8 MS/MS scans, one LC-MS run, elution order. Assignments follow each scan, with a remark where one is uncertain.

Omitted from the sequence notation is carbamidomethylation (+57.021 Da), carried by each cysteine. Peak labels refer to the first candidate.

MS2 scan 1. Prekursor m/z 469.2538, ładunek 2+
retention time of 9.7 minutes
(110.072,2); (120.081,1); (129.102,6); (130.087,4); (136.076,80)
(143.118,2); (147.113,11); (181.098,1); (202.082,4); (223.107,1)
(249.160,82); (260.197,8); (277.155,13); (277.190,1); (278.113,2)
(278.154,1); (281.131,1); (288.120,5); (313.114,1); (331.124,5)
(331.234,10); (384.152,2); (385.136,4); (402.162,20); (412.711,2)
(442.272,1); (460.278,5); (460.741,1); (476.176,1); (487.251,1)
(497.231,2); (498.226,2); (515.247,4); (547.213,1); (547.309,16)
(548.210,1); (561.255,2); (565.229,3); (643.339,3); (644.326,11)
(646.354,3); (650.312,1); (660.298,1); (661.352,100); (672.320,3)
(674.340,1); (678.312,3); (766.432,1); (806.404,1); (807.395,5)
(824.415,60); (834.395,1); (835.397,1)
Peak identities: none
Best candidate: unidentified
Measured neutral mass: 936.493 Da

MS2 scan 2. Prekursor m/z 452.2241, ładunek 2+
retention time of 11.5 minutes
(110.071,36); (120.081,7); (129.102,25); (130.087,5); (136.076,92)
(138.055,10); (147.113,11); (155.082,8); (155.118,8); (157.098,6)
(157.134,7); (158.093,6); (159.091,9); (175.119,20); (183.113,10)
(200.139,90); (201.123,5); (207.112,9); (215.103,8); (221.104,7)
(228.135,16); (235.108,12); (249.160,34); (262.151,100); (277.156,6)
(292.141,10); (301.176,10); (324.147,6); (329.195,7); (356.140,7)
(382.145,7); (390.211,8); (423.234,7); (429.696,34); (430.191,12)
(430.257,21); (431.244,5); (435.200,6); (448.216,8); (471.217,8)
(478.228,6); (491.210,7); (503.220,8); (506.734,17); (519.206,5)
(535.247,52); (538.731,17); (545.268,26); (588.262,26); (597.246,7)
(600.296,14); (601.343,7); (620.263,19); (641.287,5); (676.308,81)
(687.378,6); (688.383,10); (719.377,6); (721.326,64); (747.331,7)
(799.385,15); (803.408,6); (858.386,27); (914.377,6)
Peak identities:
mz,ion
175.119,y1
329.195,y3
545.268,y5
676.308,y6
228.135,b2
158.093,y1-NH3
207.112,y4-NH3++
200.139,a2
Best candidate: NIMDTPGR [55%]
Measured neutral mass: 902.434 Da

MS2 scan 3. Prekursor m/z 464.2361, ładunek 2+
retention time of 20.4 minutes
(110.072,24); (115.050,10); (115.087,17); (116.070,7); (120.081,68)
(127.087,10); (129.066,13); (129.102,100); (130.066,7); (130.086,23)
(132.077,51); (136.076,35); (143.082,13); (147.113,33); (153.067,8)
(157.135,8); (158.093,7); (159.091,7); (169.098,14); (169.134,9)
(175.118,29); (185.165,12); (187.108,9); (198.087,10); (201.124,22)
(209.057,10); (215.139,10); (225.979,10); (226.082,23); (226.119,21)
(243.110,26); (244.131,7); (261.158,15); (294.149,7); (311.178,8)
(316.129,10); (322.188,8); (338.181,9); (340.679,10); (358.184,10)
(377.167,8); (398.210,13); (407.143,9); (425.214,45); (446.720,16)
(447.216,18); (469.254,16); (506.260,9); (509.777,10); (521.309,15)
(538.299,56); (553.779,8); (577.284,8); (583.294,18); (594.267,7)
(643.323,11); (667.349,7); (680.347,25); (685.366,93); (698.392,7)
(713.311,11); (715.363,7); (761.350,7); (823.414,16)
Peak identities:
mz,ion
175.118,y1
338.181,y2
425.214,y3
538.299,y4
685.366,y5
243.110,b2
158.093,y1-NH3
667.349,y5-H2O
398.210,y6-H2O++
226.082,b2-NH3
120.081,imm(F)
136.076,imm(Y)
Best candidate: NQFLSYR [90%]
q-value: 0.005
Measured neutral mass: 926.458 Da

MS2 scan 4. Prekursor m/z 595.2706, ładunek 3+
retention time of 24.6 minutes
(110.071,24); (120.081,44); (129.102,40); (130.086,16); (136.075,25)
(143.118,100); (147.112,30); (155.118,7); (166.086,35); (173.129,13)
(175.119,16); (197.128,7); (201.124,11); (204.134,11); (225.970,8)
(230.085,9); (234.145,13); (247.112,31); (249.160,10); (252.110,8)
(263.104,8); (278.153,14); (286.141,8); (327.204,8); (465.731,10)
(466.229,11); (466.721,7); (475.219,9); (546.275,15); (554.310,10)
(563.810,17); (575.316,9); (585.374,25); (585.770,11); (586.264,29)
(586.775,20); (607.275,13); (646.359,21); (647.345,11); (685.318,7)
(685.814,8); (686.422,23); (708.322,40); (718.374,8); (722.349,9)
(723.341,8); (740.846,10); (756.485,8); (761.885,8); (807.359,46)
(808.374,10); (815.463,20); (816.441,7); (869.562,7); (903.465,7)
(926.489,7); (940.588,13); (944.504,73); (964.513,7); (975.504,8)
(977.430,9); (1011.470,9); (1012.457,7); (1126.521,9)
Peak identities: none
Best candidate: no confident match
Measured neutral mass: 1782.790 Da

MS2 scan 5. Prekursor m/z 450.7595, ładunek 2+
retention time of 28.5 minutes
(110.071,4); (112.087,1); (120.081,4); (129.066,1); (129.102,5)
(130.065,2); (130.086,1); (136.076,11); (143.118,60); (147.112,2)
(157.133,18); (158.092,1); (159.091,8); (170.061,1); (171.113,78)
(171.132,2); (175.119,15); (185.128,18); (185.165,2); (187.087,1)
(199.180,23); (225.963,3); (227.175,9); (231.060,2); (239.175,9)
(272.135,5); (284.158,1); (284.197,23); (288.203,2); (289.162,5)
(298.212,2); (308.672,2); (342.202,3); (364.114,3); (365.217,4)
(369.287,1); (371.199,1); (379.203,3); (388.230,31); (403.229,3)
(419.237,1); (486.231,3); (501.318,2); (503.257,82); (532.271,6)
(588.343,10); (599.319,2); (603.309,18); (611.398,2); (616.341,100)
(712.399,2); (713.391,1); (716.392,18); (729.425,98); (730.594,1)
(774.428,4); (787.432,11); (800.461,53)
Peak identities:
mz,ion
175.119,y1
403.229,y3
532.271,y4
603.309,y5
716.392,y6
787.432,y7
185.128,b2
298.212,b3
158.092,y1-NH3
272.135,y2-H2O
157.133,a2
112.087,imm(R-NH3)
Best candidate: IAIAELDR [90%]
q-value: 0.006
Measured neutral mass: 899.504 Da
Another precursor seems to contribute: VALLDVNR, charge 2, m/z 450.27; its peaks: b2 171.113, b3 284.197, y2 289.162, y3 388.230, y4 503.257, y5 616.341, y6 729.425, y7 800.461

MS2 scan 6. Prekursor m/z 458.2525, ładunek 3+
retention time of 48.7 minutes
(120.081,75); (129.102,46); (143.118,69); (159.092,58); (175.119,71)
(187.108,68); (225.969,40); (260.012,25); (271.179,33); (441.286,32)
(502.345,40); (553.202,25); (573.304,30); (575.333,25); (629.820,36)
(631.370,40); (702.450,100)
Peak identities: none
Best candidate: no reliable match
Measured neutral mass: 1371.736 Da

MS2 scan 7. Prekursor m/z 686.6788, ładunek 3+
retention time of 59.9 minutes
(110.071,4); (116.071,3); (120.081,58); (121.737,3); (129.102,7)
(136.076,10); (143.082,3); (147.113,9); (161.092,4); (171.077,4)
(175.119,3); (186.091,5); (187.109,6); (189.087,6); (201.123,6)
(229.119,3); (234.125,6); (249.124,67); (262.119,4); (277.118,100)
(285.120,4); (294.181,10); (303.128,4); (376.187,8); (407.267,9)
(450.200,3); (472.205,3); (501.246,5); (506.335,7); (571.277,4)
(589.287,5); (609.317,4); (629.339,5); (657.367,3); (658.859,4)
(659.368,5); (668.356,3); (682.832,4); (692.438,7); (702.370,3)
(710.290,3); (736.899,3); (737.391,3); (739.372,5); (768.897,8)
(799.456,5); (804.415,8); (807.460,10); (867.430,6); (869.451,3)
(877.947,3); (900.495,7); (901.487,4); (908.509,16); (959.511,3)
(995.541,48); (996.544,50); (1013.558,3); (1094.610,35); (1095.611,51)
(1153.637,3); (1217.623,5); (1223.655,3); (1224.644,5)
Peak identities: none
Best candidate: none found
Measured neutral mass: 2057.015 Da
Part of the spectrum fits: FEVSTDSVVLFK, charge 2, m/z 685.86; its peaks: y1 147.113, b2 277.118, y2 294.181, b3 376.187, y3 407.267, y4 506.335, y6 692.438, y7 807.460, y8 908.509, y9 995.541, y10 1094.610, y11 1223.655

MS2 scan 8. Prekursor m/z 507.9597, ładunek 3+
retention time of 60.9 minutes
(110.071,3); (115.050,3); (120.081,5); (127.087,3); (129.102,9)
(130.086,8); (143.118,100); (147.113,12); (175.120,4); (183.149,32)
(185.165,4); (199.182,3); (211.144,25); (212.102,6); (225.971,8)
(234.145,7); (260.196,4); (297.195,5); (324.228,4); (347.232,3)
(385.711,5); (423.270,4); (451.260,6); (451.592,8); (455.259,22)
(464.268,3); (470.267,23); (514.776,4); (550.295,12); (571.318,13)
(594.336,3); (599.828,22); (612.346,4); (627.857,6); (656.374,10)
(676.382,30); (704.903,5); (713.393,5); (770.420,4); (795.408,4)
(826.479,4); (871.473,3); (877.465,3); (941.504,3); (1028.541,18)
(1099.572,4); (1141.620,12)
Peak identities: none
Best candidate: none found
Measured neutral mass: 1520.857 Da

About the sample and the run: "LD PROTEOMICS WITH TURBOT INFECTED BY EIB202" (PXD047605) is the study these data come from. The sample was taken from Scophthalmus maximus. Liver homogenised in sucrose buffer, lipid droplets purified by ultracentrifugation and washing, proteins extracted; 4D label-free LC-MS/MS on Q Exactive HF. Digest: trypsin. The peptide ions were fragmented by HCD; the mass spectrometer was Q Exactive HF.